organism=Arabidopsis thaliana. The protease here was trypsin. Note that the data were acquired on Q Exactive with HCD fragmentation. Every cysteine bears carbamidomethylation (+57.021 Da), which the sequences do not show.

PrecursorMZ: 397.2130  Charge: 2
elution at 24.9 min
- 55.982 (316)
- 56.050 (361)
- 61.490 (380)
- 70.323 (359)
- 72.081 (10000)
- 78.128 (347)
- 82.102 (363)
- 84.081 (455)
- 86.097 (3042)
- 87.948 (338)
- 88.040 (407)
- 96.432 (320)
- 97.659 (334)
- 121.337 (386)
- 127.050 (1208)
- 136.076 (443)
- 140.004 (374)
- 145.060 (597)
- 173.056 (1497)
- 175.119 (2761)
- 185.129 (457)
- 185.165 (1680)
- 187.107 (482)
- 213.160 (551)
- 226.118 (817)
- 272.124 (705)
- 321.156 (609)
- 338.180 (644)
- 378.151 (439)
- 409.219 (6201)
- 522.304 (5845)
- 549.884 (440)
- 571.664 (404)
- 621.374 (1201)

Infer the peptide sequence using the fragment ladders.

The uncharged mass of the precursor at m/z 397.2130 (2+) is 792.411 Da.

Here is the y series, read from the C-terminus and starting from water plus a proton (19.018):
y1 175.119: +156.101 = R
y2 338.180: +163.061 = Y
y3 409.219: +71.039 = A
y4 522.304: +113.085 = L/I
y5 621.374: +99.070 = V
Remaining mass between the last y ion and MH+: 172.04 = a gap that could be D + G

b series | from N-terminus | start H+ (1.007):
b2 173.056: +172.049 = a gap that could be D + G
b3 272.124: +99.068 = V

So far the sequence reads <gap 172.049>VLAYR, with masses in place of the unread parts. Leu and Ile weigh the same, so both are written L.

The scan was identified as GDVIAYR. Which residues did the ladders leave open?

- GD: calculated 172.048, observed 172.049
Its calculated mass is 792.413 Da, and the precursor gives 792.411.

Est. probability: 99%
Peak labels:
- immonium V, 72.081
- immonium L/I, 86.097
- immonium D, 88.040
- immonium Y, 136.076
- a2, 145.060
- b2, 173.056
- y1, 175.119
- internal-IA, 185.129
- internal-VI-CO, 185.165
- internal-VI, 213.160
- b3, 272.124
- y2-NH3, 321.156
- y2, 338.180
- y3, 409.219
- y4, 522.304
- y5, 621.374